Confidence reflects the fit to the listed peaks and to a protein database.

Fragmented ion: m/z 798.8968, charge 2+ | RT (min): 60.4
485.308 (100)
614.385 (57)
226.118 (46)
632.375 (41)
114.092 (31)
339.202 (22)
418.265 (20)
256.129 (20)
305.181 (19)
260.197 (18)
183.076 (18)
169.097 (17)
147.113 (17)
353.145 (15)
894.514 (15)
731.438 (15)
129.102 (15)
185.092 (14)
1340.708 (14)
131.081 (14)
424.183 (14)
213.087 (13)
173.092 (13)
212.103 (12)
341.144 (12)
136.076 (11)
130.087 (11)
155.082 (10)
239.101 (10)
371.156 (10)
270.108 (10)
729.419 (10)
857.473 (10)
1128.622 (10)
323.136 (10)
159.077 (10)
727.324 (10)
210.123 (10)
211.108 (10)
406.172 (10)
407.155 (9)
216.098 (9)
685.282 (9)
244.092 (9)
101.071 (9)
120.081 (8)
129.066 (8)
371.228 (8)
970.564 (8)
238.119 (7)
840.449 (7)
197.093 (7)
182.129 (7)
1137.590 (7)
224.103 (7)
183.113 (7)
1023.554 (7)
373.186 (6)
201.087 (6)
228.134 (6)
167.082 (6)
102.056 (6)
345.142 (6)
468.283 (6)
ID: EAGTTNEYVFPQIK
Confidence: 99%
Mods: none; Elemental formula: C72H109N17O24; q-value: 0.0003; From protein: Triosephosphate isomerase/glyceraldehyde-3-phosphate dehydrogenase (TPI-GapC3, Q9LE93); Observed mass: 1595.779 Da
Explained peaks: y4 485.31, y5 632.38, PQI internal 339.20, y2 260.20, b2-H2O 183.08, y1 147.11, y7 894.51, y6 731.44, y1-H2O 129.10, a2 173.09, b4-H2O 341.14, imm Y 136.08, y1-NH3 130.09, NEY internal 407.16, b7-H2O 685.28, imm Q 101.07, imm F 120.08, y3-NH3 371.23, y9 1137.59, y8 1023.55, FPQ internal 373.19, b2 201.09, a1 102.06, TNE internal 345.14, y4-NH3 468.28

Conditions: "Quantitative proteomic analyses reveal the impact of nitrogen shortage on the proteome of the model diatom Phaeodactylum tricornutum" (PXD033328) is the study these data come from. Sampled organism(s): Phaeodactylum tricornutum. Sample details: strain: Pt1 CCMP2561; material: cells; time: 7 days. The proteins were cleaved with trypsin. The instrument was Q Exactive HF, and the fragmentation method was HCD.